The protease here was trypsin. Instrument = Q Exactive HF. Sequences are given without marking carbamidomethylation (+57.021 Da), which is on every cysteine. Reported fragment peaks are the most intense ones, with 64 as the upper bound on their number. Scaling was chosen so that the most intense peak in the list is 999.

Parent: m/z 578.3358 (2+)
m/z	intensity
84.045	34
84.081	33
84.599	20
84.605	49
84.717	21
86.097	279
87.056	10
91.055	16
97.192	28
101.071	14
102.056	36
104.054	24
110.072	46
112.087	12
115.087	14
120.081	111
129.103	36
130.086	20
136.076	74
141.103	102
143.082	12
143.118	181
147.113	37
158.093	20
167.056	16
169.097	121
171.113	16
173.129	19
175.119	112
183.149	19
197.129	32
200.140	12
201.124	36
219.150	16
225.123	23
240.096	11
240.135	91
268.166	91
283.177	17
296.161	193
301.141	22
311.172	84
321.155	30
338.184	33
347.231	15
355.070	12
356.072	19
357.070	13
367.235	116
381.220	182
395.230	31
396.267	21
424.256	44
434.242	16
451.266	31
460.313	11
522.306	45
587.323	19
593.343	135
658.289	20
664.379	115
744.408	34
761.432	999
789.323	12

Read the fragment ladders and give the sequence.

Charge 2+ and m/z 578.3358 put the neutral mass of the precursor at 1154.657 Da.

From the C-terminus, the y series, with water plus one proton (19.018) as its origin:
y1 175.119: +156.101 = R
y2 338.184: +163.065 = Y
y3 451.266: +113.082 = L/I
y4 522.306: +71.040 = A
y5 593.343: +71.037 = A
y6 664.379: +71.036 = A
y7 761.432: +97.053 = P
Remaining mass between the last y ion and MH+: 394.23 = an open gap

Stepping through the b ions from the N-terminus, beginning from a proton (1.007):
b? 225.123: +224.116 = an open gap
b? 296.161: +71.038 = A
b? 395.230: +99.069 = V

So far the sequence reads [gap 224.116]AVPAAALYR, with masses in place of the unread parts. Each L may be isoleucine.

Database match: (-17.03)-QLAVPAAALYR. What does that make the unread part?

(-17.03)-QL accounts for the 224.116 gap (calc. 224.116).
The peptide's calculated mass is 1154.645 Da.

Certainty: 99%
Marked peaks:
84.05	a1
86.10	immonium L/I
101.07	immonium Q
112.09	immonium R-NH3
115.09	internal-AA-CO
136.08	immonium Y
141.10	internal-PA-CO
143.08	internal-AA
143.12	internal-AV-CO
158.09	y1-NH3
169.10	internal-PA
171.11	internal-AV
175.12	y1
197.13	a2
225.12	b2
240.14	internal-PAA
268.17	a3
296.16	b3
311.17	internal-PAAA
321.16	y2-NH3
338.18	y2
367.24	a4
381.22	y7++
395.23	b4
424.26	internal-PAAAL
434.24	y3-NH3
451.27	y3
522.31	y4
587.32	internal-PAAALY
593.34	y5
664.38	y6
744.41	y7-NH3
761.43	y7